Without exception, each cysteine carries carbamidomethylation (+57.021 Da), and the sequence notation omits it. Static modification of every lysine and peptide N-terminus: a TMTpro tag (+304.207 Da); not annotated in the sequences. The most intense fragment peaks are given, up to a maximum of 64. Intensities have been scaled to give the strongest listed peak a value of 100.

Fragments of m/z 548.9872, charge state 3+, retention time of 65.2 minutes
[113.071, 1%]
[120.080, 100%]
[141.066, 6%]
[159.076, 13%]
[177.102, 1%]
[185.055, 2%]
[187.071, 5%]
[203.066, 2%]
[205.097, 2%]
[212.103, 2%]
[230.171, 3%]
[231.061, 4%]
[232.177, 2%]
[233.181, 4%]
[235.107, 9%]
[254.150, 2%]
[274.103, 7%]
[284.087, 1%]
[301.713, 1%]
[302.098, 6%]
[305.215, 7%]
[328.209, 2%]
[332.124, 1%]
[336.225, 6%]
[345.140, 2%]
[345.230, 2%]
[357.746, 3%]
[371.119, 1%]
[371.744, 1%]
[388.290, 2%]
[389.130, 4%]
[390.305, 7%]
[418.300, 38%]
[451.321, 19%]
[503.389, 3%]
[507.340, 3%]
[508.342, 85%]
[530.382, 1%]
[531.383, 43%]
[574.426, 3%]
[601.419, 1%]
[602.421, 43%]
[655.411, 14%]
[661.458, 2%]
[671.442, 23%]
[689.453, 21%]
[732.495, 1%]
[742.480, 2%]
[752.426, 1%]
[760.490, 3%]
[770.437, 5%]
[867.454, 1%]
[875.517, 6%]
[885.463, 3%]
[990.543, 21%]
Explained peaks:
451.321,y1
508.342,y2
655.411,y3
328.209,y3^2
770.437,y4
885.463,y5
418.300,b1
531.383,b2
602.421,b3
689.453,b4
760.490,b5
875.517,b6
990.543,b7
752.426,y4-H2O
867.454,y5-H2O
671.442,b4-H2O
742.480,b5-H2O
390.305,a1
503.389,a2
574.426,a3
661.458,a4
732.495,a5
141.066,int. AS-H2O
159.076,int. AS
177.102,int. FG-CO
187.071,int. AD
203.066,int. DD-CO
205.097,int. FG
231.061,int. DD
274.103,int. SAD
302.098,int. ADD
345.140,int. ASAD
389.130,int. SADD
120.080,imm F
305.215,tag ion
Top hit: LLASADDFGK (high, 99%)
Chemical formula: C62[13C]14H123N13[15N]4O22; Matched intensity: 91%; Bond coverage: 9 of 9; Species: Homo sapiens; Neutral mass: 1643.940 Da; Residues the ladder does not order: none

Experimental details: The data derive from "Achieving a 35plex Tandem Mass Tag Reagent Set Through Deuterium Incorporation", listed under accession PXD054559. The sample analysed here came from Homo sapiens. The sample: material: cells. Peptides were produced with trypsin as the protease. Dissociation method: HCD.